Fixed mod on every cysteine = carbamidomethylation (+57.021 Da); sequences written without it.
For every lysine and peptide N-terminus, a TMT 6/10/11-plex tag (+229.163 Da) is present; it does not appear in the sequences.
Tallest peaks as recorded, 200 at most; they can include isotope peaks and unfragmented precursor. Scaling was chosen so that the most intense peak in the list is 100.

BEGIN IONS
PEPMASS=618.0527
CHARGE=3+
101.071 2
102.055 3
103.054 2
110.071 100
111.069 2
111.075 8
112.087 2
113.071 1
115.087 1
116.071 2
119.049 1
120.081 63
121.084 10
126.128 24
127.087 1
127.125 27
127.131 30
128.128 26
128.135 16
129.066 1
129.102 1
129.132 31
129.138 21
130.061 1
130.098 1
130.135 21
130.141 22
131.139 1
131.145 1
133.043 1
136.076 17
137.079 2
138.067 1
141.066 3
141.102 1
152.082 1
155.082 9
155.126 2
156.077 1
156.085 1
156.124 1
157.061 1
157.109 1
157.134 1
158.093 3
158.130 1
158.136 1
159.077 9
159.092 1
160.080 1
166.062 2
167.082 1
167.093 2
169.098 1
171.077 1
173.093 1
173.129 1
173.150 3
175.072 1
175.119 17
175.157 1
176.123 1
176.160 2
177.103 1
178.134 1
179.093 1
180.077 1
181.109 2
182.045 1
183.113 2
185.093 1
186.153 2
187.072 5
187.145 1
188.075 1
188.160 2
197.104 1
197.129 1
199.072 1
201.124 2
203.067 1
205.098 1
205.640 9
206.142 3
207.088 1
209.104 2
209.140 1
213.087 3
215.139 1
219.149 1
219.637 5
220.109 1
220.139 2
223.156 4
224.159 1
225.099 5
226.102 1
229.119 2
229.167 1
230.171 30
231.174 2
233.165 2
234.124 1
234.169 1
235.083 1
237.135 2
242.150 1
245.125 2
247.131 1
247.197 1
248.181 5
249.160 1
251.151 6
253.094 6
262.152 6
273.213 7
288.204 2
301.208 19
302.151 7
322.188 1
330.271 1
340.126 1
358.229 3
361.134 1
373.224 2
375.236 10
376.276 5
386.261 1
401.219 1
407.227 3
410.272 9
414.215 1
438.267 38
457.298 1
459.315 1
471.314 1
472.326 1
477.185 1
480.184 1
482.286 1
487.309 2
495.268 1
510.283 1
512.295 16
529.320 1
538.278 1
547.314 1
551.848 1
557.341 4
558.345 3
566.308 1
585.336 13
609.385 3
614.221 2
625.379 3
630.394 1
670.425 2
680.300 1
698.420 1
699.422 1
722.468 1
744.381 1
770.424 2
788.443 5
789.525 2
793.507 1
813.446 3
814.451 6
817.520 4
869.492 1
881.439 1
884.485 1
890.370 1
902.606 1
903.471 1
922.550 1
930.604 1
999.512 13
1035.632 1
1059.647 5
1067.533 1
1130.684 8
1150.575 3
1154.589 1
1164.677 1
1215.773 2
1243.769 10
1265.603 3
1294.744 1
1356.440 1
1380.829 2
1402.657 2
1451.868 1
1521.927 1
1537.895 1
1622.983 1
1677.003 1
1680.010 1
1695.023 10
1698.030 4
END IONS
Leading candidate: TKEIEAIHAILR
Estimated probability: 99%
Alternative assignments: none found
PTMs: only the fixed ones
Mass error: +0.8 ppm
Cleavages seen: 11 of 11
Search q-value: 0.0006
Source protein: Thyroid receptor-interacting protein 11 (TRIP11, Q15643)
Position in protein: 54-65
Protein's organism: Homo sapiens
Order not fixed by the main ion series: none
Matched peaks:
y1: 175.119
y2: 288.204
y4: 472.326
y5: 609.385
y6: 722.468
y7: 793.507
y8: 922.550
y9: 1035.632
y10: 1164.677
y11: 1521.927
b3: 817.520
b4: 930.604
b5: 1059.647
b6: 1130.684
b7: 1243.769
b8: 1380.829
b9: 1451.868
y1-H2O: 157.109
y1-NH3: 158.093
b4-NH3^2+: 457.298
a3: 789.525
a4: 902.606
a7: 1215.773
int AIH: 322.188
imm. E: 102.055
imm. H: 110.071
imm. R-NH3: 112.087
intact tag: 230.171
tag reporter: 126.128
tag reporter: 127.125
tag reporter: 127.131
tag reporter: 128.128
tag reporter: 128.135
tag reporter: 129.132
tag reporter: 129.138
tag reporter: 130.135
tag reporter: 130.141
tag reporter: 131.139
tag reporter: 131.145
imm. H M+1: 111.075
y1 M+1: 176.123
intact tag M+1: 231.174

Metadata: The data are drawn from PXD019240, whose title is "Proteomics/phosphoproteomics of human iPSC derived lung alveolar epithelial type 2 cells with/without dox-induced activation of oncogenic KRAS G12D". Derived from Homo sapiens. The sample: strain: iPSC line with NKX2-1 GFP and SFTPC tdTomato reporters; material: iPSC-derived alveolar epithelial type 2 cells; genotype: doxycycline-inducible KRAS G12D in AAVS1; extract: whole proteome; tmt mix: doxycycline vs vehicle. Proteins were digested with trypsin. Run on Q Exactive HF-X. The peak lists were processed by MaxQuant, which moves fragments of known charge to their 1+ m/z.